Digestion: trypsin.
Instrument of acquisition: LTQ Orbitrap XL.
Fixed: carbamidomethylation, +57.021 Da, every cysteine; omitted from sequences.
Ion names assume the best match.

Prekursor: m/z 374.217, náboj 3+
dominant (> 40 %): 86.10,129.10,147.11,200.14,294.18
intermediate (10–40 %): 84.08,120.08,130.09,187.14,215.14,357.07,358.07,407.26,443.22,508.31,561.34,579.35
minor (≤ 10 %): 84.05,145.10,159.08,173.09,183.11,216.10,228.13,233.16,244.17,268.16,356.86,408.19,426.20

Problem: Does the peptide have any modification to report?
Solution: No modification to report.

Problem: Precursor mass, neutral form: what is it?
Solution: 1119.629 Da, which is the difference m/z − 1.00728 multiplied by 3.

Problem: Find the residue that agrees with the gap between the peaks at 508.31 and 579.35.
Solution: The match is alanine (A): gap 71.04, residue mass 71.04.

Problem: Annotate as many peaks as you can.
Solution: 147.11 [y1 +K]; 294.18 [y2 +F]; 407.26 [y3 +L]; 508.31 [y4 +T]; 579.35 [y5 +A]; 228.13 [b2 +NL]; 443.22 [b5 +TGG]; 129.10 [y1-H2O]; 130.09 [y1-NH3]; 561.34 [y5-H2O]; 426.20 [b5-NH3]; 200.14 [a2]; 145.10 [internal-AT-CO]; 159.08 [internal-TG]; 173.09 [internal-AT]; 187.14 [internal-LT-CO]; 215.14 [internal-LT]; 216.10 [internal-TGG]; 84.08 [imm. K-NH3]; 86.10 [imm. L/I]; 120.08 [imm. F]

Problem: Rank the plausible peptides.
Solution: NLTGGVATLFK
Probability: 99%
Runners-up: none

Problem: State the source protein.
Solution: Dihydrolipoyl dehydrogenase (lpdG, P31052), residues 101 to 111 (other genes whose proteins hold it: 5).

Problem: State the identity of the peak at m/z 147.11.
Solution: Peak at m/z 147.11, assigned y1: the last residue (K), charge 1+.

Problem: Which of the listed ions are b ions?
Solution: b2 and b5.